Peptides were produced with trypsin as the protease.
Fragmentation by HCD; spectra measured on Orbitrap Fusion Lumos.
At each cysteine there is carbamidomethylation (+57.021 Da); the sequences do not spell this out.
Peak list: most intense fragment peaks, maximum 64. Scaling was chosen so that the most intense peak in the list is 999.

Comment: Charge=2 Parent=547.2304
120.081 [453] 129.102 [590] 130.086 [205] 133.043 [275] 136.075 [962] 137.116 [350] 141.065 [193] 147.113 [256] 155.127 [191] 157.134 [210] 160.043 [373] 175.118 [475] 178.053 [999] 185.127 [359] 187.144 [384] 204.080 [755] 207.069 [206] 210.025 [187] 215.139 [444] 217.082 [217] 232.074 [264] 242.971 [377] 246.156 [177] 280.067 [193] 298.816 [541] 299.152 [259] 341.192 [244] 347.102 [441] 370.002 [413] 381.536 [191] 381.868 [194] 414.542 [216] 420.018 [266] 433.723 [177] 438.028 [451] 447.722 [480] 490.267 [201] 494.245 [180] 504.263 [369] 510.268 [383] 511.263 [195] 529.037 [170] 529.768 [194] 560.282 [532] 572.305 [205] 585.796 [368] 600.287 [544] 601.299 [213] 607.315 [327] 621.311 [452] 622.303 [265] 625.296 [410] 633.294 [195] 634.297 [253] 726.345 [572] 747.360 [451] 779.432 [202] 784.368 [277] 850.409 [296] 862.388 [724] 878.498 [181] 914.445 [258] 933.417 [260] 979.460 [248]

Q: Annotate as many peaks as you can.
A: y1 at 155.127, y3 at 341.192, y6 at 600.287, y7 at 747.360, y8 at 862.388, y9 at 933.417, b2 at 232.074, b3 at 347.102, y1-H2O at 137.116, a1 at 133.043, a2 at 204.080, imm F at 120.081

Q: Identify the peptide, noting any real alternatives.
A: CADFGMAADK[Label:13C(6)15N(2)] [99%]

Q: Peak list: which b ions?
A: b2 and b3.

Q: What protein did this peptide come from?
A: Propionyl-CoA carboxylase beta chain, mitochondrial (PCCB, P05166), residues 90 to 99.

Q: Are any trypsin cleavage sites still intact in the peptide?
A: It has none.